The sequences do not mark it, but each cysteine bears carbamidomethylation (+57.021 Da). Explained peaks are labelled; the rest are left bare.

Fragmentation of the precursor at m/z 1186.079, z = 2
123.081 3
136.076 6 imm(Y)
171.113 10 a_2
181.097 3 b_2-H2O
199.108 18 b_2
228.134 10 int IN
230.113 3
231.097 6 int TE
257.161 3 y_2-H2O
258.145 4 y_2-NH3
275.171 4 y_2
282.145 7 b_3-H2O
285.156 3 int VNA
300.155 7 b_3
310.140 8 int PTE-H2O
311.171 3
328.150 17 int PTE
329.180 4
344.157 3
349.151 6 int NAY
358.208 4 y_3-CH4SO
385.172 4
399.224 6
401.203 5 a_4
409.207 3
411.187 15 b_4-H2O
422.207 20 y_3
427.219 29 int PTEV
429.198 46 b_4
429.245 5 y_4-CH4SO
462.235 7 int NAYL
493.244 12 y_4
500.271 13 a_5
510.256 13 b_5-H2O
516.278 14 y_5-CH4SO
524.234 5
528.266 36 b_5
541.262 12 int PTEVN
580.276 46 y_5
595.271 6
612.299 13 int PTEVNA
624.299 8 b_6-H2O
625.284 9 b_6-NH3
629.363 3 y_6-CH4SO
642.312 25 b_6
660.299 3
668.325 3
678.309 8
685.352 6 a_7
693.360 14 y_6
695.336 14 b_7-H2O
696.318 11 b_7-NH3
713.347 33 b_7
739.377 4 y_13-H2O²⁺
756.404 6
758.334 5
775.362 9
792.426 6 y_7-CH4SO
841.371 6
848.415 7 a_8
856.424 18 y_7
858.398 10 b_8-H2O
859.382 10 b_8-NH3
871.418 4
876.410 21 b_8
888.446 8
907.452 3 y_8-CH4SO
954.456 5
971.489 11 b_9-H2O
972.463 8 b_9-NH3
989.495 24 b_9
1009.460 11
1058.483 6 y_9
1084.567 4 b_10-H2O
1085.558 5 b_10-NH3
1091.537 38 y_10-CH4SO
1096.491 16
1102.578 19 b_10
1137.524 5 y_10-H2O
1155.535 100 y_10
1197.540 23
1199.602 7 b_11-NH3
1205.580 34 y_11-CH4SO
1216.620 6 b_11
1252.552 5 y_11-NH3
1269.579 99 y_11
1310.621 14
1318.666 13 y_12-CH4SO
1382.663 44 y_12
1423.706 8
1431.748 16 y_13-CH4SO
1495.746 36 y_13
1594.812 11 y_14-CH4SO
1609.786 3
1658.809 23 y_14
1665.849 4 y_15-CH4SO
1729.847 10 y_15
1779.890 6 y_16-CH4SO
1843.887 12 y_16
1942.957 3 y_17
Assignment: TPTEVNAYLINPSDYISAM[+15.9949]QK
Probability correct: 99%
PTMs: oxidation on M19 | Elemental formula: C104H163N25O36S | Intensity explained: 87% | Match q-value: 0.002 | Neutral mass: 2370.143 Da | Residues the ladder does not order: T1-P2, S13-D14, Q20-K21

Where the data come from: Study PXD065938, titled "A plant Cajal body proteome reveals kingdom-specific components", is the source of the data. Organism(s): Nicotiana benthamiana. Conditions of this sample: material: leaf; extract: streptavidin-enriched biotinylated proteins; treatment: biotin labelling; method: Q Exactive HF, top7; pooled peak list. Enzyme used for proteolysis: trypsin. Charge deconvolution was applied to those fragments whose charge was readable.